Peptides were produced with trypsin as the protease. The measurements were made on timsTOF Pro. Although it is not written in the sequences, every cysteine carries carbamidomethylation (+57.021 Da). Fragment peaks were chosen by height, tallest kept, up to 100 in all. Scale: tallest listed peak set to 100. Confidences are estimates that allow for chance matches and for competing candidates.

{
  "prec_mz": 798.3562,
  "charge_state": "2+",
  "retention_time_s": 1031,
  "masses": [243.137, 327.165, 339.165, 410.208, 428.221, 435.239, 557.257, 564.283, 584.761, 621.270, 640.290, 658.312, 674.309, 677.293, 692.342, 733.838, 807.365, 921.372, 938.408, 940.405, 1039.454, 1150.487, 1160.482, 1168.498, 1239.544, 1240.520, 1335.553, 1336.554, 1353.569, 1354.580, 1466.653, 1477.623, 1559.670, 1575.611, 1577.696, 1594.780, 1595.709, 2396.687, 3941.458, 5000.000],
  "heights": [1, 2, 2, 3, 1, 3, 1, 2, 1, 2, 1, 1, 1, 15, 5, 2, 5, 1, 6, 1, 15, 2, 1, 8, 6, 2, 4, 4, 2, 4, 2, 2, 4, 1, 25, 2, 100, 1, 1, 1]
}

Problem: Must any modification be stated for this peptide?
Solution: None.

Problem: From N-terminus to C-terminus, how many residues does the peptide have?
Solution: 13 residues in total.

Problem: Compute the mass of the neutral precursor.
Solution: 1594.698 Da. Working: subtract the proton mass 1.00728 from the m/z, then multiply by 2.

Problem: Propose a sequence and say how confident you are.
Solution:
#1 EINAETMDQECKK: 99%

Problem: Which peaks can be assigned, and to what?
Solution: 243.137 b2 | 339.165 b3-H2O | 410.208 b4-H2O | 428.221 b4 | 435.239 y3 | 557.257 b5 | 564.283 y4 | 584.761 y9^2+ | 640.290 b6-H2O | 658.312 b6 | 677.293 y11^2+ | 692.342 y5 | 733.838 y12^2+ | 807.365 y6 | 921.372 y7-NH3 | 938.408 y7 | 1039.454 y8 | 1150.487 y9-H2O | 1168.498 y9 | 1239.544 y10 | 1335.553 y11-H2O | 1336.554 y11-NH3 | 1353.569 y11 | 1466.653 y12 | 1595.709 parent